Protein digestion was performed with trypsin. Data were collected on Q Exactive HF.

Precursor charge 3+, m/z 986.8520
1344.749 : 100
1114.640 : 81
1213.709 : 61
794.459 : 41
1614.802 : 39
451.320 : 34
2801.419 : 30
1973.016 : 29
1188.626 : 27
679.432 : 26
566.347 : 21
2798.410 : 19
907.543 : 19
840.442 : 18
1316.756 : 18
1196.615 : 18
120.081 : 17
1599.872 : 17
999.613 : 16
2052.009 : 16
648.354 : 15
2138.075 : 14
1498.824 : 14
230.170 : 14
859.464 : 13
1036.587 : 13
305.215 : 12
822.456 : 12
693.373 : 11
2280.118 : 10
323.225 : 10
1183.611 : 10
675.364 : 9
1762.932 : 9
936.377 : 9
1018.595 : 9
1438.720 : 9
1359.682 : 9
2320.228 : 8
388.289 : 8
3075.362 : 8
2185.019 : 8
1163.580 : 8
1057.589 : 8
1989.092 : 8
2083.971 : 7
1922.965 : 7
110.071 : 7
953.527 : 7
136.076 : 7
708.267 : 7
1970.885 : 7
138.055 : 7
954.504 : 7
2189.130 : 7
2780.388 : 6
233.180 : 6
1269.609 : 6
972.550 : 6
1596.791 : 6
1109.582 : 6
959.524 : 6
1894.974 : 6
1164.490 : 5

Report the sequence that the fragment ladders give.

The precursor is at m/z 986.8520, its charge is 3+, and its neutral mass is 2957.534 Da.

We read the y series from the C-terminus, starting from water plus a proton (19.018):
y1 451.320: +432.302 = K(+304.21)
y2 566.347: +115.027 = D
y3 679.432: +113.085 = L/I
y4 794.459: +115.027 = D
y5 907.543: +113.084 = L/I
y6 1036.587: +129.044 = E
y7 1196.615: +160.028 = C(+57.02)
y8 1359.682: +163.067 = Y
y 1614.802: +255.120 = an unread stretch
Gap between the last y ion and the whole peptide (MH+): 1343.74 = an unread stretch

The b ladder begins at 1.007 (a proton) and is read from the N-terminus:
b 999.613: +998.606 = an unread stretch
b 1114.640: +115.027 = D
b 1213.709: +99.069 = V
b 1344.749: +131.040 = M
b 1498.824: +154.075 = possibly G + P
b 1599.872: +101.048 = T
b 1762.932: +163.060 = Y
b 1922.965: +160.033 = C(+57.02)
b 2052.009: +129.044 = E
b 2280.118: +228.109 = possibly D + L/I, or E + V, or M + P
From the last b ion up to MH+ less water: 660.41 = an unread stretch

Result: [998.606 Da]DVM[154.075 Da]TYC[Carbamidomethyl]ELDLDK[TMTpro], incomplete where a mass is shown. Each L may be isoleucine.

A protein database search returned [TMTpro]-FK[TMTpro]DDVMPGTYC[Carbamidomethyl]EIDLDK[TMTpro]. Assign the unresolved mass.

[TMTpro]-FK[TMTpro]D accounts for the 998.606 gap (calc. 998.605).
PG accounts for the 154.075 gap (calc. 154.074).
Peptide mass: 2957.534 Da (calculated).

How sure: confident
Assignments: 120.081 F immonium, 136.076 Y immonium, 305.215 cleaved tag, 451.320 y1+, 566.347 y2+, 679.432 y3+, 708.267 int(PGTYC[Carbamidomethyl]E), 794.459 y4+, 907.543 y5+, 999.613 b3+, 1036.587 y6+, 1114.640 b4+, 1196.615 y7+, 1213.709 b5+, 1316.756 a6+, 1344.749 b6+, 1359.682 y8+, 1498.824 b8+, 1596.791 y11-H2O+, 1599.872 b9+, 1614.802 y11+, 1762.932 b10+, 1894.974 a11+, 1922.965 b11+, 2052.009 b12+, 2280.118 b14+